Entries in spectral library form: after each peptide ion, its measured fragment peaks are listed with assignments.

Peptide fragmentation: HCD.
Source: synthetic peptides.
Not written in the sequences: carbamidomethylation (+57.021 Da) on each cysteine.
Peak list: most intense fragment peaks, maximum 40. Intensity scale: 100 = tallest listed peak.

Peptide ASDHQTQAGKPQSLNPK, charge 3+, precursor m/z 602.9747
<peaks>
[129.10,43%] = y1-18
[186.12,24%] = internal GK
[226.15,6%] = y2-18
[244.17,28%] = y2
[257.16,6%] = internal AGK
[358.21,5%] = y3
[383.17,6%] = a4
[392.22,57%] = y7^2
[411.16,12%] = b4
[456.27,6%] = y8^2
[511.94,30%] = y14^3
[512.74,14%] = b10^2
[520.30,6%] = y10^2
[539.22,16%] = b5
[540.28,5%] = internal PQSLN
[550.28,21%] = y15^3
[558.32,6%] = y5
[579.29,23%] = y16^3
[588.31,6%]
[591.30,14%]
[594.27,6%]
[596.97,81%] = precursor-18^3
[597.30,100%] = precursor-17^3
[634.85,22%] = y12^2
[640.27,6%] = b6
[690.37,8%] = y13-17^2
[698.88,22%] = y13^2
[725.36,5%] = b14^2
[767.42,7%]
[768.32,15%]
[769.33,5%]
[773.86,10%] = b15-17^2
[782.38,26%] = b15^2
[783.44,98%] = y7
[824.92,9%] = y15^2
[839.36,24%] = b8
[878.38,5%] = b9-18
[879.37,5%]
[896.38,29%] = b9
[1024.48,15%] = b10
</peaks>
Probability correct: 0.99

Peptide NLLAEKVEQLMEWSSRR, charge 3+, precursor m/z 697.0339
<peaks>
[120.08,19%]
[129.10,33%]
[136.08,8%]
[147.11,9%]
[155.12,10%]
[157.13,12%] = internal LA-28
[169.13,7%]
[175.12,22%] = y1
[183.11,17%]
[183.15,9%]
[185.13,10%] = internal LA
[197.13,6%]
[199.18,12%] = internal LL-28
[200.14,100%] = a2
[201.12,6%]
[211.14,6%]
[227.18,13%] = internal LL
[228.13,40%] = b2
[240.13,14%]
[263.14,24%]
[341.22,21%] = b3
[596.80,10%] = y9^2
[621.99,7%]
[661.32,19%] = y10^2
[662.33,6%]
[691.36,10%] = y5
[710.85,27%] = y11^2
[711.35,27%] = y11^2+i
[766.39,8%] = y12-17^2
[774.90,34%] = y12^2
[803.40,6%]
[830.41,11%] = y13-18^2
[839.42,28%] = y13^2
[865.94,6%] = y14-18^2
[866.43,15%] = y14-17^2
[874.94,76%] = y14^2
[880.44,10%]
[922.97,8%] = y15-17^2
[931.48,59%] = y15^2
[936.46,6%]
</peaks>
Probability correct: 0.99